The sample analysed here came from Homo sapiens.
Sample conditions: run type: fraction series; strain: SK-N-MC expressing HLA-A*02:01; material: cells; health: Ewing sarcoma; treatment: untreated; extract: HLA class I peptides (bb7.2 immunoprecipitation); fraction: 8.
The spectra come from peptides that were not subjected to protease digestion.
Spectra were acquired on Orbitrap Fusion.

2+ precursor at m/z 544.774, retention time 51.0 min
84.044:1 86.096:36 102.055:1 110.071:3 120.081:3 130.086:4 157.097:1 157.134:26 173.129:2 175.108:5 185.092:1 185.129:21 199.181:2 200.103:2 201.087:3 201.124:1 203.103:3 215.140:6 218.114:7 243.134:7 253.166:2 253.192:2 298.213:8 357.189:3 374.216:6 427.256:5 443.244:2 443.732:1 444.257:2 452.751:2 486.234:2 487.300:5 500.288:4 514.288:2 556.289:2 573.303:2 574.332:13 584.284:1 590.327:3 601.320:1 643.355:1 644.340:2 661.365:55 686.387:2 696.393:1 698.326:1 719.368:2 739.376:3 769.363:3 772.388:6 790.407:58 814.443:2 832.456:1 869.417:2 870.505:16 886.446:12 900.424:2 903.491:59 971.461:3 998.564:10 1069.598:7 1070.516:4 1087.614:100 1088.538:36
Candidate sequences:
  TTFGEHLNAV | probable
Modified residues: none
Formula: C48H73N13O16
Theoretical neutral mass: 1087.5298 Da
Matched intensity: 19%
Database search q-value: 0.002
Measured neutral mass: 1087.533 Da
Stretches of unproven order: G4-N8
Explained peaks:
1088.538: parent
86.096: imm. L/I
886.446: y8
175.108: a2
110.071: imm. H
203.103: b2
120.081: imm. F
971.461: b9
739.376: y7
900.424: b8
486.234: b9++
869.417: y8-NH3
84.044: imm. E-H2O
185.092: b2-H2O
102.055: imm. E
Probable co-eluting peptide: ALLESSLRQA (2+, m/z 544.31): b2 185.129, y2 218.114, b3 298.213, y3 374.216, b4 427.256, y4 487.300, b5 514.288, y5 574.332, b6 601.320, y6 661.365, y7 790.407, b8 870.505, y8 903.491, b9 998.564